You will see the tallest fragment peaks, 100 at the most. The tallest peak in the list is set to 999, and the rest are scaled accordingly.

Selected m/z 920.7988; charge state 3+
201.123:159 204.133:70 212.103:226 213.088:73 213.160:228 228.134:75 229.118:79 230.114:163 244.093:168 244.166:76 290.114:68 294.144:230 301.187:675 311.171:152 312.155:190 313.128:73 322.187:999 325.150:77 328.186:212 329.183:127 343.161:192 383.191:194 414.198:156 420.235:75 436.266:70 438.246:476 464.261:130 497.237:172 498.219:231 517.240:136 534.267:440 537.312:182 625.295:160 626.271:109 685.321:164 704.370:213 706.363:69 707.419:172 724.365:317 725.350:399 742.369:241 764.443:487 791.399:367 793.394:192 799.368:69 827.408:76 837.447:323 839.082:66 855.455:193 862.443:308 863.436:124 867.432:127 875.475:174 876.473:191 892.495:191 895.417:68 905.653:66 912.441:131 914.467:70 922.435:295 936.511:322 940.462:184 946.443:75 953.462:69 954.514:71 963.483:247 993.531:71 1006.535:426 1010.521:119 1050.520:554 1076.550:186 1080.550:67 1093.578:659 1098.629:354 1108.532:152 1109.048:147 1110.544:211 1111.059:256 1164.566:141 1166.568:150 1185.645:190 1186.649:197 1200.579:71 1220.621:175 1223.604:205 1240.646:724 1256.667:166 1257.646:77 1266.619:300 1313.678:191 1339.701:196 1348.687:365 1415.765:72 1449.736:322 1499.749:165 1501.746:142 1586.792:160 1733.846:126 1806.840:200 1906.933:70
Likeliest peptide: QTVADQVLVGSYC[Carbamidomethyl]VFSNQGGLVHPK[Carbamidomethyl]
Confidence: 0.65
Other contenders: QTVADQVLVGSYC[Carbamidomethyl]VFSNQGGLVH[Carbamidomethyl]PK, probability 0.05; other, probability 0.30
Measured neutral mass: 2759.375 Da
Explained peaks, taking the likeliest candidate: 204.13 = y_1+, 301.19 = y_2+, 438.25 = y_3+, 537.31 = y_4+, 707.42 = y_6+, 764.44 = y_7+, 892.50 = y_8+, 1006.54 = y_9+, 1093.58 = y_10+, 1240.65 = y_11+, 1339.70 = y_12+, 1499.75 = y_13+, 1806.84 = y_16+, 953.46 = y_17++, 230.11 = b_2+, 329.18 = b_3+, 742.37 = b_7+, 855.46 = b_8+, 954.51 = b_9+, 420.24 = y_3-H2O+, 875.48 = y_8-NH3+, 1076.55 = y_10-NH3+, 1223.60 = y_11-NH3+, 895.42 = y_16-NH3++, 1050.52 = y_19-H2O++, 1257.65 = y_23-NH3++, 212.10 = b_2-H2O+, 213.09 = b_2-NH3+, 311.17 = b_3-H2O+, 312.16 = b_3-NH3+, 383.19 = b_4-NH3+, 497.24 = b_5-H2O+, 498.22 = b_5-NH3+, 625.30 = b_6-H2O+, 626.27 = b_6-NH3+, 724.37 = b_7-H2O+, 725.35 = b_7-NH3+, 837.45 = b_8-H2O+, 936.51 = b_9-H2O+, 993.53 = b_10-H2O+, 1080.55 = b_11-H2O+, 201.12 = internal-TV, 213.16 = internal-VL, 228.13 = internal-QV, 244.09 = internal-DQ, 343.16 = internal-DQV, 414.20 = internal-VADQ, 876.47 = y_8-NH3+ M+1

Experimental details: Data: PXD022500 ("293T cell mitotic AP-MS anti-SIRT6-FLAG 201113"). Organism(s): Homo sapiens. Recorded for this sample: strain: HEK293T; material: cells; treatment: paclitaxel (mitotic arrest); time: mitosis; medium: DMEM with 10% fetal bovine serum; extract: anti-FLAG immunoprecipitation, in-gel digest. Proteolysis: trypsin. The instrument in this experiment was Q Exactive HF; ions were fragmented by HCD.